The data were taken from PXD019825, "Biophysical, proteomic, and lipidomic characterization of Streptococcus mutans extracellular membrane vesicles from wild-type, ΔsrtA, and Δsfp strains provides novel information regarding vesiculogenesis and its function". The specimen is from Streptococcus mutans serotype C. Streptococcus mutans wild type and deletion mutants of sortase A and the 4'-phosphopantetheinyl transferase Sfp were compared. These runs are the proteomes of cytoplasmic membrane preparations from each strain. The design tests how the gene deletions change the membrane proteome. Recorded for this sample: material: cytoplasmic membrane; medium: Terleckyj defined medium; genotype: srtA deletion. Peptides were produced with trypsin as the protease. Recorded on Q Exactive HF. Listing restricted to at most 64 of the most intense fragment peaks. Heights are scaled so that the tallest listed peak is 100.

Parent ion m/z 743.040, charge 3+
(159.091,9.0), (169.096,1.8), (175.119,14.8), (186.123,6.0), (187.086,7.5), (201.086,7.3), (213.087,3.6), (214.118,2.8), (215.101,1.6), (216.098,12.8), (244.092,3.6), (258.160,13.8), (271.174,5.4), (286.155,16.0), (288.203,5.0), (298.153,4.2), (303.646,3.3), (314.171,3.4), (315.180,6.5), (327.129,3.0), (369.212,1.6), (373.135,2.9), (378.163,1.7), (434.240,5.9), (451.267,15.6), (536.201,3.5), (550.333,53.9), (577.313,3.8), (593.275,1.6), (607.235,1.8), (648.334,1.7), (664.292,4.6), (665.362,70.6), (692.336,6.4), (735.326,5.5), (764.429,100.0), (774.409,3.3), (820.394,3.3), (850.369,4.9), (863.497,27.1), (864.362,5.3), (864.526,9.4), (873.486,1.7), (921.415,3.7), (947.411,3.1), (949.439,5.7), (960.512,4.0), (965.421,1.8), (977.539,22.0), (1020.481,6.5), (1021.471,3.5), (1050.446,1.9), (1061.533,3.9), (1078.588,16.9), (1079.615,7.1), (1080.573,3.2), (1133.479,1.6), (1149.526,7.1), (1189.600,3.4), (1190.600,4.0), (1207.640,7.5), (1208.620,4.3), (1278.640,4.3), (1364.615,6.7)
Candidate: VWKYDQEAETNVVDVYIR (almost certain, 99%)
Modifications: none; Chemical formula: C101H151N25O32; Calculated monoisotopic mass: 2226.0957 Da; Bonds covered: 15 of 17; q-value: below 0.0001; Protein: Transcriptional regulatory protein DltR (gcrR, Q9S151); Order taken from the database: V1-W2, K3-Y4
Fragment assignments:
764.429,y6
665.362,y5
550.333,y4
863.497,y7
977.539,y8
1078.588,y9
286.155,b2
451.267,y3
175.119,y1
258.160,a2
216.098,internal-TN
159.091,immonium W
1207.640,y10
201.086,internal-EA
1149.526,b9
1364.615,b11
315.180,internal-WK
1020.481,b8
692.336,b5
186.123,internal-NV-CO
434.240,y3-NH3
949.439,b7
271.174,y2-NH3
288.203,y2
960.512,y8-NH3
1190.600,y10-NH3
577.313,b4
244.092,internal-DQ
536.201,internal-YDQE
314.171,internal-VVD
820.394,b6
373.135,internal-DQE
214.118,internal-NV
378.163,internal-DVY
648.334,y5-NH3
215.101,internal-VD
593.275,internal-WKYD